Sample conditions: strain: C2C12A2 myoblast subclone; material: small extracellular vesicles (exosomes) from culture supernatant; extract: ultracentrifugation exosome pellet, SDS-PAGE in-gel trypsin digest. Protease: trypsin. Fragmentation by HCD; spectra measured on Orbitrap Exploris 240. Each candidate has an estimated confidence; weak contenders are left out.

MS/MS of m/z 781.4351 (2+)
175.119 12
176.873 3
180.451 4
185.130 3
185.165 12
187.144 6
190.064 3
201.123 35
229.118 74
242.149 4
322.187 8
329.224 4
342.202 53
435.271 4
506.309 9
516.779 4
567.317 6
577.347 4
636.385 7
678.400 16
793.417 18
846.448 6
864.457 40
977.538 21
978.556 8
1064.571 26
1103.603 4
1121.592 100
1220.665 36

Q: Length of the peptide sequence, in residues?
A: A total of 15 residues.

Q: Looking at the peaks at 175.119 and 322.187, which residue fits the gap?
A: Spacing 147.068 -> phenylalanine (F), residue mass 147.068.

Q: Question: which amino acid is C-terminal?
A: R, that is, arginine.

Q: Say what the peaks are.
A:
| m/z | ion |
|---|---|
| 175.119 | y1 |
| 322.187 | y2 |
| 435.271 | y3 |
| 506.309 | y4 |
| 577.347 | y5 |
| 793.417 | y7 |
| 864.457 | y8 |
| 977.538 | y9 |
| 1064.571 | y10 |
| 1121.592 | y11 |
| 1220.665 | y12 |
| 229.118 | b2 |
| 342.202 | b3 |
| 846.448 | y8-H2O |
| 567.317 | b6-H2O |
| 201.123 | a2 |

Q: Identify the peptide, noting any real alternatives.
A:
1. DLLVGSLADTAALFR [firm]

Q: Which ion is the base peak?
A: m/z: 1121.592 | Ion: y11 | Description: the last 11 residues (GSLADTAALFR), charge 1+

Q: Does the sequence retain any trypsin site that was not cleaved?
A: Count: 0.

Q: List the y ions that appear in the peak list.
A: y1, y2, y3, y4, y5, y7, y8, y9, y10, y11 and y12.